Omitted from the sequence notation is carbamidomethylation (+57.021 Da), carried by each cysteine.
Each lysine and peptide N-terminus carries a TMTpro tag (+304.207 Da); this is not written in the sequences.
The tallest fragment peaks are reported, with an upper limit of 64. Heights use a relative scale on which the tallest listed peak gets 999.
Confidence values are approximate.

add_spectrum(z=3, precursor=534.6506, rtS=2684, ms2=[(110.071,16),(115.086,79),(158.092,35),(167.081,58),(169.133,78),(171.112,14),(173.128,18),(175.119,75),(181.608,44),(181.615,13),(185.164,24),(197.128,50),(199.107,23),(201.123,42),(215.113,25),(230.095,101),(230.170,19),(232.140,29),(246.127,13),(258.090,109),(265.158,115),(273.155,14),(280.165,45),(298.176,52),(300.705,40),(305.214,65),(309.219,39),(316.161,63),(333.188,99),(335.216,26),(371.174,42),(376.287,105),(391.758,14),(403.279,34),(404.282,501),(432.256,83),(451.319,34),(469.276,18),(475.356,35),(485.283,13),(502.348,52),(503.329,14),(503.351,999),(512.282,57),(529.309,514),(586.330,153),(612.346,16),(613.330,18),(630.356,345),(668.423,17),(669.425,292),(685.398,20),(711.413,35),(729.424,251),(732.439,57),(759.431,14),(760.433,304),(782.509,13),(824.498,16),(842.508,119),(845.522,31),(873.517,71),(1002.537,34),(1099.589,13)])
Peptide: VVPCLVTPVTGR
Estimated confidence: 0.99
Modified residues: only the fixed ones; Chemical formula: C65[13C]7H125N17[15N]2O19S; Calculated monoisotopic mass: 1600.9295 Da; Bonds covered: 11 of 11
Annotation: y1 at 175.119, y2 at 232.140, y3 at 333.188, y4 at 432.256, y5 at 529.309, y5^2 at 265.158, y6 at 630.356, y7 at 729.424, y8 at 842.508, y9 at 1002.537, y10 at 1099.589, b1 at 404.282, b2 at 503.351, b4 at 760.433, b5 at 873.517, y1-17 at 158.092, y2-17 at 215.113, y3-17 at 316.161, y5-17 at 512.282, y6-18 at 612.346, y6-17 at 613.330, y7-18 at 711.413, y8-18 at 824.498, a1 at 376.287, a2 at 475.356, a4 at 732.439, a5 at 845.522, int. VP-28 at 169.133, int. TP-28 at 171.112, int. VT-28 at 173.128, int. VP at 197.128, int. TP at 199.107, int. VT at 201.123, int. PC-28 at 230.095, int. PC at 258.090, int. VTP-18 at 280.165, int. VTP at 298.176, int. PCL at 371.174, intact tag at 305.214

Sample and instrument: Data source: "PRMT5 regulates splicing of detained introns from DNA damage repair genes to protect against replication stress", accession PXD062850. The specimen is from Homo sapiens. Urea lysis, reduction and alkylation, chloroform-methanol precipitation, LysC/trypsin digestion, TMT labelling, basic pH reversed-phase fractionation (96 concatenated to 24, 12 analysed), LC-MS/MS on Orbitrap Eclipse. Experimental condition: material: Merkel cell carcinoma cells. enzyme=trypsin. Mass spectrometer Orbitrap Eclipse, fragmentation HCD.